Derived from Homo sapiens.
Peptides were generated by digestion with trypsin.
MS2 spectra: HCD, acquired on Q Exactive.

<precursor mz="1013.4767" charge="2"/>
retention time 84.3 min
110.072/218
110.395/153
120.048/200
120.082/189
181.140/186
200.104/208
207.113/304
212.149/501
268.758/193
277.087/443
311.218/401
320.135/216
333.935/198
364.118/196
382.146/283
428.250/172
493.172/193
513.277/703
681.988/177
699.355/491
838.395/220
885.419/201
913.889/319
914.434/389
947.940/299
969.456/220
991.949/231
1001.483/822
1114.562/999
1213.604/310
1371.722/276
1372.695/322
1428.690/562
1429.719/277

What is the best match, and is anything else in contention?
SFM(+15.99)ESGGTVLSTNWSDVGK(+8.01) - 99%

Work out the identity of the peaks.
212.15 y2 +GK(+8.01), 311.22 y3 +V, 513.28 y5 +SD, 699.36 y6 +W, 914.43 y8 +TN, 1001.48 y9 +S, 1114.56 y10 +L, 1371.72 y13 +GTV, 382.15 b3 +SFM(+15.99), 493.17 b4-H2O, 207.11 a2, 277.09 int. M(+15.99)E, 364.12 int. M(+15.99)ES, 120.08 imm(F)

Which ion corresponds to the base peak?
That peak, m/z 1114.562, is y10: the last 10 residues (LSTNWSDVGK), charge 1+.